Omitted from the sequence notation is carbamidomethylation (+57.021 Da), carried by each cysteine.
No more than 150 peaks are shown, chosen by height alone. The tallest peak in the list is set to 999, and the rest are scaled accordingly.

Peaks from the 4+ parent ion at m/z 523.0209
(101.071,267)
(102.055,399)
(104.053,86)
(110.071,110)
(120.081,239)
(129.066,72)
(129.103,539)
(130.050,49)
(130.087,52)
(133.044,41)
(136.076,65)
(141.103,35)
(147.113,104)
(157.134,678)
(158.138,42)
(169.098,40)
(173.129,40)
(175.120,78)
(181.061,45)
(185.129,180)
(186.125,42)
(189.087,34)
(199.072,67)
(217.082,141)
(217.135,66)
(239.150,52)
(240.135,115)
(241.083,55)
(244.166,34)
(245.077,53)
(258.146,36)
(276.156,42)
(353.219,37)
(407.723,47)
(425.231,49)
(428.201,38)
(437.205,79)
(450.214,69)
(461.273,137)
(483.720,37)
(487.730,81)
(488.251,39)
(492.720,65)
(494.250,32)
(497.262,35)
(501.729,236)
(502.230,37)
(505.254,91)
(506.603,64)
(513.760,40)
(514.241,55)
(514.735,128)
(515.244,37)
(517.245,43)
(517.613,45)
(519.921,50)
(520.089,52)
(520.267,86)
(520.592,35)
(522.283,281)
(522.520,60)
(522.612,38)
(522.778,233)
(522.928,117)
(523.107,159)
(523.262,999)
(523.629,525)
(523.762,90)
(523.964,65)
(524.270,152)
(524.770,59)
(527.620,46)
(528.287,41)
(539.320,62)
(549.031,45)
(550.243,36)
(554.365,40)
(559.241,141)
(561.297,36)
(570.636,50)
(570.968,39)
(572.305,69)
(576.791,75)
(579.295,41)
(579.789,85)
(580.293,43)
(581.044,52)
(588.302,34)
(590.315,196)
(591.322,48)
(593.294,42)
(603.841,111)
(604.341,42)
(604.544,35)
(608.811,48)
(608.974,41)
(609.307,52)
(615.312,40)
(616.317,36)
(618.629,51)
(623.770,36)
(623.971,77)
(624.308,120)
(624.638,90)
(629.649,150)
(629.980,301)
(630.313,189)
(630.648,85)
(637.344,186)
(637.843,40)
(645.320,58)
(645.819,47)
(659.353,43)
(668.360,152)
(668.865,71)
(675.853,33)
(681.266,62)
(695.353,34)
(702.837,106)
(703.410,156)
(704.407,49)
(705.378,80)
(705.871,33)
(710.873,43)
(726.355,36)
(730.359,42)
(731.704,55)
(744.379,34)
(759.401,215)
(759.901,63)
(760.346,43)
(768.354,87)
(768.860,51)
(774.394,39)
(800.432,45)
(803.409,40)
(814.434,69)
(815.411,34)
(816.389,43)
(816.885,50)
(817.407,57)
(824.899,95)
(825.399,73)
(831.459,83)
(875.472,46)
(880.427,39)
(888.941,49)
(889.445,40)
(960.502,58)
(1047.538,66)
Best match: ALQKIMDNQSEQLEGKEK, confident, 99%
Mods: none | Formula: C87H149N25O32S | Theoretical neutral mass: 2088.0521 Da | Matched intensity: 31% | Backbone bonds with an ion: 14 of 17 | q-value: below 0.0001 | Measured neutral mass: 2088.054 Da
Peak assignments:
* 147.11 = y1
* 276.16 = y2
* 461.27 = y4
* 590.32 = y5
* 831.46 = y7
* 960.50 = y8
* 1047.54 = y9
* 588.30 = y10^2
* 645.32 = y11^2
* 702.84 = y12^2
* 768.35 = y13^2
* 824.90 = y14^2
* 888.94 = y15^2
* 185.13 = b2
* 554.37 = b5
* 800.43 = b7
* 129.10 = y1-H2O
* 130.09 = y1-NH3
* 258.15 = y2-H2O
* 572.31 = y5-H2O
* 814.43 = y7-NH3
* 407.72 = y7-NH3^2
* 579.30 = y10-H2O^2
* 579.79 = y10-NH3^2
* 816.39 = y14-NH3^2
* 880.43 = y15-NH3^2
* 157.13 = a2
* 488.25 = int. KIMD
* 101.07 = imm. Q
* 102.06 = imm. E
* 104.05 = imm. M
* 158.14 = a2 isotope
* 580.29 = y10-NH3^2 isotope
* 591.32 = y5 isotope
* 645.82 = y11^2 isotope
* 768.86 = y13^2 isotope
* 816.89 = y14-NH3^2 isotope
* 825.40 = y14^2 isotope
* 889.45 = y15^2 isotope

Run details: Sample conditions: material: tempeh; extract: SDS lysate, S-Trap tryptic peptides. Proteins were subjected to digestion with trypsin. Instrument = Orbitrap Exploris 480; fragmentation = HCD.